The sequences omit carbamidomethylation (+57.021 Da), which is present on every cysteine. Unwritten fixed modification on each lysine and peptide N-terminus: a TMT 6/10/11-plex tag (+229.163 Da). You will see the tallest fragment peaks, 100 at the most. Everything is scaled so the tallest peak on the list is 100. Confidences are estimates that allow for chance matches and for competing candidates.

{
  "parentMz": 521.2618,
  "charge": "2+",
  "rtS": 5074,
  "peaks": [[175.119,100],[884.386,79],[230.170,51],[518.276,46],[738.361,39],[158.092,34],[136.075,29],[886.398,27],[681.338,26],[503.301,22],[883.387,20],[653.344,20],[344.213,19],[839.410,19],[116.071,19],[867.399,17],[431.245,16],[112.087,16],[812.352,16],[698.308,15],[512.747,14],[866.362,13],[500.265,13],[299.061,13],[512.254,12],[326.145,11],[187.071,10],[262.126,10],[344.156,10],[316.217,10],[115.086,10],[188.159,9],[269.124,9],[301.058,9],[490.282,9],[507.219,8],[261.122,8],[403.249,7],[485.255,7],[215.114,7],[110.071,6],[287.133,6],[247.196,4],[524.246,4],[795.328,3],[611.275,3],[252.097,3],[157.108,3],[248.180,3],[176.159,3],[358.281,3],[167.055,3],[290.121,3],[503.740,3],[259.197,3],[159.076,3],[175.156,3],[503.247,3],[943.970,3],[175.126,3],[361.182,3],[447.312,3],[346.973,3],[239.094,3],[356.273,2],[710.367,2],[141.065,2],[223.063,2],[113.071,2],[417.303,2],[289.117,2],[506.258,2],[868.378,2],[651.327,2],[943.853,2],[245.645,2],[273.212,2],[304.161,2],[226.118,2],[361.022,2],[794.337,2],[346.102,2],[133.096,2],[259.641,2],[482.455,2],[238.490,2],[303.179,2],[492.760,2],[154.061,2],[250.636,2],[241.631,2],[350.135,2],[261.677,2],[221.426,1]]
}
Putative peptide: NSSYGER (near certain, 99%)
PTMs: only the fixed ones
Chemical formula: C40[13C]4H69N12[15N]O16
Precursor error: +0.1 ppm
Explained intensity: 59%
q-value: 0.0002
Protein match: Protein kinase domain-containing protein (CHLRE_02g113600v5, A0A2K3E377)
Taxon: Chlamydomonas reinhardtii
Observed mass: 1040.509 Da
Fragment ions: [(112.087, "immonium R-NH3"), (136.075, "immonium Y"), (157.108, "y1-H2O"), (158.092, "y1-NH3"), (159.076, "int. GE-CO"), (175.119, "y1"), (187.071, "int. GE"), (230.170, "cleaved tag"), (287.133, "y2-NH3"), (304.161, "y2"), (316.217, "a1"), (344.156, "y3-NH3"), (344.213, "b1"), (350.135, "int. YGE"), (361.182, "y3"), (403.249, "a2"), (431.245, "b2"), (490.282, "a3"), (500.265, "b3-H2O"), (507.219, "y4-NH3"), (512.254, "parent-H2O++"), (512.747, "parent-NH3++"), (518.276, "b3"), (524.246, "y4"), (611.275, "y5"), (653.344, "a4"), (681.338, "b4"), (698.308, "y6"), (710.367, "a5"), (738.361, "b5"), (839.410, "a6"), (867.399, "b6")]

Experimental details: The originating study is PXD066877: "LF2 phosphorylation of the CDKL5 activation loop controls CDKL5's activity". Species: Chlamydomonas reinhardtii. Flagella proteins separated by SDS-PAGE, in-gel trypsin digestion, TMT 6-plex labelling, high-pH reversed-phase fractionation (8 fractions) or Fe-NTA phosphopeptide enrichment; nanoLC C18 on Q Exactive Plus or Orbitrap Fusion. The sample: method: TMT 6-plex, Q Exactive Plus. Proteolytic enzyme: trypsin. Which fragmentation method? HCD.